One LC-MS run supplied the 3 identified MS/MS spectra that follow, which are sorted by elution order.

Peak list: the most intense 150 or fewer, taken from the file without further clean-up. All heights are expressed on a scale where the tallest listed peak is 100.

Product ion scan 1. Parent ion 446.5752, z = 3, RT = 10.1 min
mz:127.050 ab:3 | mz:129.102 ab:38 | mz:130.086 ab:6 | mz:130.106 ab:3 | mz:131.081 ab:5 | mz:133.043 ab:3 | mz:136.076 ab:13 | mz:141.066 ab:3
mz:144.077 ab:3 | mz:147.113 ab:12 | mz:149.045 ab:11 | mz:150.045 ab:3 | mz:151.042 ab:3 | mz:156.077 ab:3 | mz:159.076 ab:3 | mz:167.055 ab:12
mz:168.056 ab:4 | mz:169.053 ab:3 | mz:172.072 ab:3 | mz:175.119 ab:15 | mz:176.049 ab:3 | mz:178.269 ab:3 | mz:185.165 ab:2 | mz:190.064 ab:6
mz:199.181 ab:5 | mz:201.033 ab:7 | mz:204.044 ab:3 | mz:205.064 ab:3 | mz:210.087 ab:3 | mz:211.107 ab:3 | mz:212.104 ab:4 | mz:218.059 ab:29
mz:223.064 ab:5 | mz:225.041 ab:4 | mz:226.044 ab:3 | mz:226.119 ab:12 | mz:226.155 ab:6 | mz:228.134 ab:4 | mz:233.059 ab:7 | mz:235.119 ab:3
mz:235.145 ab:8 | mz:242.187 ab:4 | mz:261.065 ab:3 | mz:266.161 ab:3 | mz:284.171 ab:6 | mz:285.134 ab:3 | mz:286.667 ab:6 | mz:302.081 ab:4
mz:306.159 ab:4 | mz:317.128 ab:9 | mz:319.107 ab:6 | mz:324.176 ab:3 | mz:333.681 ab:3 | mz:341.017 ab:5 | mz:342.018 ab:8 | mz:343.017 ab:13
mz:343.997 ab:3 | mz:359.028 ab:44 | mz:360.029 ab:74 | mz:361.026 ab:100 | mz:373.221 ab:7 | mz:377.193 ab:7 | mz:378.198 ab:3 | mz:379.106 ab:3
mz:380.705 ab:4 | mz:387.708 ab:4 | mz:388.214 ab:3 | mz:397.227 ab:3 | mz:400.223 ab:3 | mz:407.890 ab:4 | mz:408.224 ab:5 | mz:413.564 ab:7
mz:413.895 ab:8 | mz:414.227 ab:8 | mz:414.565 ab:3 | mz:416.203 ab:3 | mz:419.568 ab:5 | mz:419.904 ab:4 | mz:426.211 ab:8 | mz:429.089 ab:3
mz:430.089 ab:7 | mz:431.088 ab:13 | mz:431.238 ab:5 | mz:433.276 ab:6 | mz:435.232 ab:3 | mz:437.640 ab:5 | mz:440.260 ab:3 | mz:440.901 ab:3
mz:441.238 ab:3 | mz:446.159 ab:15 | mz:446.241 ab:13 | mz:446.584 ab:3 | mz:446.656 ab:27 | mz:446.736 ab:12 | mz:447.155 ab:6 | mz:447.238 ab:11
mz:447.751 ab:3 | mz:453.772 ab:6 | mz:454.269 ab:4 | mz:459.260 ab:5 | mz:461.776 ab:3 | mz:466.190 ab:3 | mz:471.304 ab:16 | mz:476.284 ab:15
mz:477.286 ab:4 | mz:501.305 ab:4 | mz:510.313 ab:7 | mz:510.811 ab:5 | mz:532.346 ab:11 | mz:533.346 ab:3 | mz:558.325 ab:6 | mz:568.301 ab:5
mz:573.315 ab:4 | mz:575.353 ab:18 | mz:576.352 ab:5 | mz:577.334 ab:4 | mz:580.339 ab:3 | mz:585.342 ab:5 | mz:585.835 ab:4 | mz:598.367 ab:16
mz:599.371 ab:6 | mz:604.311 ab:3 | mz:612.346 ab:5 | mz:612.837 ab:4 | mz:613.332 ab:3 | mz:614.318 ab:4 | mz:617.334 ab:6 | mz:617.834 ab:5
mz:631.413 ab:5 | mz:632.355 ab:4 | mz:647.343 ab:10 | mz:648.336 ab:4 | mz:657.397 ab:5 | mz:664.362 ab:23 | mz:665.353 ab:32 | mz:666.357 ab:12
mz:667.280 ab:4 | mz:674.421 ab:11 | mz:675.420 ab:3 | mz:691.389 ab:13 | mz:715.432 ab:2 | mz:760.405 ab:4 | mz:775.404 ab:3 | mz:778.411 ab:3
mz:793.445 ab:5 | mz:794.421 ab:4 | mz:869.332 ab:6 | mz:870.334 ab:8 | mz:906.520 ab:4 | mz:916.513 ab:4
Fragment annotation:
147.113 → y1
284.171 → y2
431.238 → y3
568.301 → y4
665.353 → y5
793.445 → y6
397.227 → y6^2
906.520 → y7
453.772 → y7^2
510.313 → y8^2
612.346 → y10^2
172.072 → b2
319.107 → b3
129.102 → y1-H2O
130.086 → y1-NH3
266.161 → y2-H2O
648.336 → y5-NH3
580.339 → y10-CH4SO^2
302.081 → b3-NH3
144.077 → a2
440.901 → parent-NH3^3
130.106 → y1-H2O M+1
441.238 → parent-NH3^3 M+1
454.269 → y7^2 M+1
510.811 → y8^2 M+1
666.357 → y5 M+1
Peptide call: NGM[+15.9949]ILKPHFHK
Conf.: 90%
Theoretical neutral mass: 1336.7074 Da
Explained intensity: 16%
Measured neutral mass: 1336.704 Da

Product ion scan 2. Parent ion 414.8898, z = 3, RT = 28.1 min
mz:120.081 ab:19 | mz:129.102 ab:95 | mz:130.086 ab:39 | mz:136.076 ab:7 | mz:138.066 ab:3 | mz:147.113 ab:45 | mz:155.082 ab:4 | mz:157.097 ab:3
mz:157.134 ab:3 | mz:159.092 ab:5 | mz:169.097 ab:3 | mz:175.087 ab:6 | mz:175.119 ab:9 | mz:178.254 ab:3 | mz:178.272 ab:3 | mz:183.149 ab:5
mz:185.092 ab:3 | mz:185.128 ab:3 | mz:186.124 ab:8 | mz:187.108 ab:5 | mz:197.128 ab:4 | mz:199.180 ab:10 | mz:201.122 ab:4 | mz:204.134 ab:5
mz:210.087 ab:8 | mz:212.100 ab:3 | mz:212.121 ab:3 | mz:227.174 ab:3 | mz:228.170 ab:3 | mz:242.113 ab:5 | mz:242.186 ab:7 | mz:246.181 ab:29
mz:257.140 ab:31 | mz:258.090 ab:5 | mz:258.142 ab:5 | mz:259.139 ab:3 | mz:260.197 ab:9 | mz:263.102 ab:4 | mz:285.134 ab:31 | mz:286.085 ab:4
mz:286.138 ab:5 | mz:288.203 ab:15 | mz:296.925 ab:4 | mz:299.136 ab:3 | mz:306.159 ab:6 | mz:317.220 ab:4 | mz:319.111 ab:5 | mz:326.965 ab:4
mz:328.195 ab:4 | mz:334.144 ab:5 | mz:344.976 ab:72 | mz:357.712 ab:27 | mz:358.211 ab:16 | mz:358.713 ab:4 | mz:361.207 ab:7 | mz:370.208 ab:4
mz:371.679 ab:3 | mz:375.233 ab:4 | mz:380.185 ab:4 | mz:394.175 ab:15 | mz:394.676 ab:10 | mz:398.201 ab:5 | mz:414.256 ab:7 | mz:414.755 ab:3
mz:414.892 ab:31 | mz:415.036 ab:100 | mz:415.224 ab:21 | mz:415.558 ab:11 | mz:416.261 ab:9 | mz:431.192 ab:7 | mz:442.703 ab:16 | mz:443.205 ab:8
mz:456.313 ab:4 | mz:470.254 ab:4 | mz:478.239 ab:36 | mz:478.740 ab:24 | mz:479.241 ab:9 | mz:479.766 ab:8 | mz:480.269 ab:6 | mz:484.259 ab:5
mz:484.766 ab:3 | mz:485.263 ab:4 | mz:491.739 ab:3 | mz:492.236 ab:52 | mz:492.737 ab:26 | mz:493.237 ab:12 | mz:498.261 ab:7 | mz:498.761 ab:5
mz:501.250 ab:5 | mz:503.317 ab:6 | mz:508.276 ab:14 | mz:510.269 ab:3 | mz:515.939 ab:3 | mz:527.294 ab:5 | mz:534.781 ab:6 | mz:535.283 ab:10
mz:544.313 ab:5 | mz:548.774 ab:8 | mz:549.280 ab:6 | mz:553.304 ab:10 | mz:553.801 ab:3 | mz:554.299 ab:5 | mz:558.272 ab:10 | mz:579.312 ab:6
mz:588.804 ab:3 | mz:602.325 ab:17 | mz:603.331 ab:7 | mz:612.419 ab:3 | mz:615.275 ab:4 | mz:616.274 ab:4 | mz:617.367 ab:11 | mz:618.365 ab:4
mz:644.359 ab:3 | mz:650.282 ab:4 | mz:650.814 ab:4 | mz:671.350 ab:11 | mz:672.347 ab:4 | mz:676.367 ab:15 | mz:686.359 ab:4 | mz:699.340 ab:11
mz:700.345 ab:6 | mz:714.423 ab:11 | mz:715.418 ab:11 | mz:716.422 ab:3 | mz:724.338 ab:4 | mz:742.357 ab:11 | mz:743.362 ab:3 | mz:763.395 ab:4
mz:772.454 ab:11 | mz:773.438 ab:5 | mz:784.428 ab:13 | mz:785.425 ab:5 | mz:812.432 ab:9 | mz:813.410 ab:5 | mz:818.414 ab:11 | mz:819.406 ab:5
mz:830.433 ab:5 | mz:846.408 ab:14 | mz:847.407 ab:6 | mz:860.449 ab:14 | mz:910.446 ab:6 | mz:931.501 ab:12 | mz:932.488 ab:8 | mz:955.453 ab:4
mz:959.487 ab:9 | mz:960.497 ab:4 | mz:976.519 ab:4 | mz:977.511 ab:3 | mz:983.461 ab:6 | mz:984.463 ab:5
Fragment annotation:
147.113 → y1
260.197 → y2
456.313 → y4
612.419 → y5
772.454 → y6
479.766 → y7^2
553.304 → y8^2
285.134 → b2
394.175 → b5^2
442.703 → b6^2
983.461 → b7
492.236 → b7^2
548.774 → b8^2
129.102 → y1-H2O
130.086 → y1-NH3
242.186 → y2-H2O
257.140 → a2
414.892 → parent^3
650.282 → int. FWC[+57.0215]R
120.081 → imm(F)
159.092 → imm(W)
258.142 → a2 M+1
286.138 → b2 M+1
394.676 → b5^2 M+1
415.224 → parent^3 M+1
415.558 → parent^3 M+2
443.205 → b6^2 M+1
480.269 → y7^2 M+1
492.737 → b7^2 M+1
493.237 → b7^2 M+2
549.280 → b8^2 M+1
553.801 → y8^2 M+1
984.463 → b7 M+1
Peptide call: HFWC[+57.0215]RPVIK
Conf.: 99%
Theoretical neutral mass: 1241.6492 Da
Explained intensity: 37%
Measured neutral mass: 1241.648 Da

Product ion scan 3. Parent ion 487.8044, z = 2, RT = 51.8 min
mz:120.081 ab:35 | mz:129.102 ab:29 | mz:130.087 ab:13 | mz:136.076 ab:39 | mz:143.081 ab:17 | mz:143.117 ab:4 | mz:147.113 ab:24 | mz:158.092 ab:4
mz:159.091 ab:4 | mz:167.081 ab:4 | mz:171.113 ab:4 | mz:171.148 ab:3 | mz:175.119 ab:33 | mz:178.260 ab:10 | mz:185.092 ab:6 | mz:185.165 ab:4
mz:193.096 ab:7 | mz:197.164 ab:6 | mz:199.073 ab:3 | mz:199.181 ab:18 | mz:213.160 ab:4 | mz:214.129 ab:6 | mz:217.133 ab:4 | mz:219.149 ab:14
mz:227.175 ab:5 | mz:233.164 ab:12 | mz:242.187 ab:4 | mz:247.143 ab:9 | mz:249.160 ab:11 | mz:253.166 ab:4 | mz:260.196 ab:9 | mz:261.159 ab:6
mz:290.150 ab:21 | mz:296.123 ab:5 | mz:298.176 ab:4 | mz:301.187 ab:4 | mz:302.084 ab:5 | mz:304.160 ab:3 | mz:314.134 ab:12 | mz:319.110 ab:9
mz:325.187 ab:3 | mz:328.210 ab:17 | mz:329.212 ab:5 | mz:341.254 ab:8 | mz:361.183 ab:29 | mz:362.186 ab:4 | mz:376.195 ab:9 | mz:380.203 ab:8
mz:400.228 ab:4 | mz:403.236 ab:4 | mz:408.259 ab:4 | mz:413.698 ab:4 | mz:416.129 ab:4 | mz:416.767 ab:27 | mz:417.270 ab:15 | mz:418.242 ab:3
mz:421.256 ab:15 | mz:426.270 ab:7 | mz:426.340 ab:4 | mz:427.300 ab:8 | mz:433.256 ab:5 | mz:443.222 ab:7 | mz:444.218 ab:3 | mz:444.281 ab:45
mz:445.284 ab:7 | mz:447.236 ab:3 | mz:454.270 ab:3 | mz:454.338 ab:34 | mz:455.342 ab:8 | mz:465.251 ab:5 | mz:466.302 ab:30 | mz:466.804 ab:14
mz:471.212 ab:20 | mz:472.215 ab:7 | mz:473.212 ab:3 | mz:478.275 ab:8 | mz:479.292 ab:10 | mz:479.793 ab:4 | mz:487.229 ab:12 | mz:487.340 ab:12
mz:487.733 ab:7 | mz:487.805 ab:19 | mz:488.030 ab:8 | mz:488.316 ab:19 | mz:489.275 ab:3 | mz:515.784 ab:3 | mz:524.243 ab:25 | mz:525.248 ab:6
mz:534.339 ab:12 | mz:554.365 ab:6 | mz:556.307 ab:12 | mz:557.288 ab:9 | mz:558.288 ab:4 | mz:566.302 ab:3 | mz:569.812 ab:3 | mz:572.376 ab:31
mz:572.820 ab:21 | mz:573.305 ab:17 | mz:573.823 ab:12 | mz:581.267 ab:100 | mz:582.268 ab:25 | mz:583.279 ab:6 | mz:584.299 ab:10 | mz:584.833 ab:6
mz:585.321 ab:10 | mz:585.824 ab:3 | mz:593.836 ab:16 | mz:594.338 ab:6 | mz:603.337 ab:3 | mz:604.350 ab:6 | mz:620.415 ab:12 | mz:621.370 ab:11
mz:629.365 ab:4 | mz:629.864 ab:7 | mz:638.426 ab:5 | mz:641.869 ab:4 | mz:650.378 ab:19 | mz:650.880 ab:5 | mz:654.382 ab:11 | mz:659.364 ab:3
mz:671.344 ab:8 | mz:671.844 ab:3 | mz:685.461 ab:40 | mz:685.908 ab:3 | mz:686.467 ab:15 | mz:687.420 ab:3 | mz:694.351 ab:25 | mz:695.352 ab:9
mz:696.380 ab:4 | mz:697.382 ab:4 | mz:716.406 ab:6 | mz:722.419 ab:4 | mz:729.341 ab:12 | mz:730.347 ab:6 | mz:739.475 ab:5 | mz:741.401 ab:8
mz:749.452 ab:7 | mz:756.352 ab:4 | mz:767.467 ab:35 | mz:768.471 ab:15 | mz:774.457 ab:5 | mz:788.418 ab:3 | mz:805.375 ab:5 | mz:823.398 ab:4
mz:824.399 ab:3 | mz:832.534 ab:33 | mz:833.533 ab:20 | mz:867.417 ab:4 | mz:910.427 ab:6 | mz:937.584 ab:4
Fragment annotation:
175.119 → y1
290.150 → y2
418.242 → y3
242.187 → b2
444.281 → b4
685.461 → b6
158.092 → y1-NH3
400.228 → y3-H2O
426.270 → b4-H2O
214.129 → b4-NH3^2
479.292 → parent-NH3^2
487.805 → parent^2
445.284 → b4 M+1
479.793 → parent-NH3^2 M+1
686.467 → b6 M+1
Peptide call: KLTTLKDR
Conf.: 85%
Close rivals: another sequence or form (confidence 15%)
Theoretical neutral mass: 973.5920 Da
Explained intensity: 14%
Measured neutral mass: 973.594 Da
Likely also present: YLRPPNTSLFVR [z=3] - y3 421.256, b3 433.256, y4 534.339, y5 621.370, y6 722.419, b6 741.401

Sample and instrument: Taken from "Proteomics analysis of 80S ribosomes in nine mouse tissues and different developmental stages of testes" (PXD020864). The sample under study is from Mus musculus. Recorded for this sample: material: kidney; time: adult; extract: 80S ribosome (monosome) proteins. The proteins were cleaved with trypsin. The peptide ions were fragmented by HCD; the mass spectrometer was Orbitrap Fusion Lumos.